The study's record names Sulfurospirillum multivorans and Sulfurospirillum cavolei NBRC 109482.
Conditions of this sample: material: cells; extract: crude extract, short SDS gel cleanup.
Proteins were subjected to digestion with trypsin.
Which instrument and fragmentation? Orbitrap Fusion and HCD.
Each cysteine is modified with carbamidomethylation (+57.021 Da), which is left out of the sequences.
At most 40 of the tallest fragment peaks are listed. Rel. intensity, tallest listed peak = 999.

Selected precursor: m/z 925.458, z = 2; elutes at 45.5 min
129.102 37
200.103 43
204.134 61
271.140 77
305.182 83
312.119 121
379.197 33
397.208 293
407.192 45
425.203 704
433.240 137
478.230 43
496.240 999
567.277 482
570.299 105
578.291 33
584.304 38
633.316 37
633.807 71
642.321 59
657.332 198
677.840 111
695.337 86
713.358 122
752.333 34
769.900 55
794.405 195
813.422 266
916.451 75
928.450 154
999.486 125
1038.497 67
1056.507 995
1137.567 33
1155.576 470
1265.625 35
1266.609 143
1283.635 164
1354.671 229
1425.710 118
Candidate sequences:
  (pyro)-QAEIAAQVGADGVSHGATGK - 99%
Share of listed intensity explained: 99%; Bonds covered: 14 of 19; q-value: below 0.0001; Protein match: Argininosuccinate synthase (argG, A0AA86ANM8); Observed mass: 1848.901 Da; Order taken from the database: Q1-E3, G12-V13, G16-A17, G19-K20
Matched peaks: 204.134: y2, 305.182: y3, 433.240: y5, 570.299: y6, 657.332: y7, 813.422: y9, 928.450: y10, 999.486: y11, 1056.507: y12, 1155.576: y13, 578.291: y13++, 1283.635: y14, 642.321: y14++, 1354.671: y15, 677.840: y15++, 1425.710: y16, 713.358: y16++, 769.900: y17++, 312.119: b3, 425.203: b4, 496.240: b5, 567.277: b6, 695.337: b7, 794.405: b8, 129.102: y1-H2O, 1038.497: y12-H2O, 1137.567: y13-H2O, 1265.625: y14-H2O, 1266.609: y14-NH3, 633.316: y14-H2O++, 633.807: y14-NH3++, 407.192: b4-H2O, 478.230: b5-H2O, 397.208: a4, 916.451: precursor-H2O++, 200.103: internal AQ, 271.140: internal AAQ